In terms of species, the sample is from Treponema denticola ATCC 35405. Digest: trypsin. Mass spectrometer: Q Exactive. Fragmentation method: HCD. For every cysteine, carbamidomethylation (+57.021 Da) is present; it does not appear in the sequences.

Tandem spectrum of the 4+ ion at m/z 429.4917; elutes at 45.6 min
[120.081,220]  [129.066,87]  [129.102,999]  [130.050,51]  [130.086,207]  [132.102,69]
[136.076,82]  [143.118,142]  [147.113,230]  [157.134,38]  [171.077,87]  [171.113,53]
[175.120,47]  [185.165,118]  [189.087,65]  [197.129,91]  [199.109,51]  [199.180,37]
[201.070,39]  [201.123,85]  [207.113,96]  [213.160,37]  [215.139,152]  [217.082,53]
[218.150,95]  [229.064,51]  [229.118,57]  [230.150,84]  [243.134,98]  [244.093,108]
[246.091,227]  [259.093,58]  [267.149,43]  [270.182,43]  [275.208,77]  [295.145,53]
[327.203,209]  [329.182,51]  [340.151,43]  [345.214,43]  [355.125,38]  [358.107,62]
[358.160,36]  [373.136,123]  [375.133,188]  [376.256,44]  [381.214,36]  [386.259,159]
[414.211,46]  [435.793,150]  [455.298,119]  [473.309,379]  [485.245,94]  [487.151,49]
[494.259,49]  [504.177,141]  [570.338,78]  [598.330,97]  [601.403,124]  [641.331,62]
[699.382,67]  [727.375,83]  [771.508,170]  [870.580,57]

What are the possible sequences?
MNEEVEIVGIKPTKK, probability 99%

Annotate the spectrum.
129.102 (y1-H2O); 130.086 (y1-NH3); 147.113 (y1); 229.064 (b2-NH3); 246.091 (b2); 270.182 (internal IVG); 275.208 (y2); 327.203 (internal KPT); 340.151 (internal EEV-H2O); 355.125 (internal NEE-H2O); 358.107 (b3-NH3); 358.160 (internal EEV); 373.136 (internal NEE); 375.133 (b3); 376.256 (y3); 386.259 (y7++); 435.793 (y8++); 455.298 (y4-H2O); 473.309 (y4); 487.151 (b4-NH3); 504.177 (b4); 601.403 (y5); 771.508 (y7); 870.580 (y8)

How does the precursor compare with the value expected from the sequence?
A theoretical m/z of 429.4907 puts the error at +2.4 ppm.

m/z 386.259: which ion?
The ion y7++ gives the peak at m/z 386.259; it corresponds to the last 7 residues (GIKPTKK), charge 2+.

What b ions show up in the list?
b2, b3 and b4.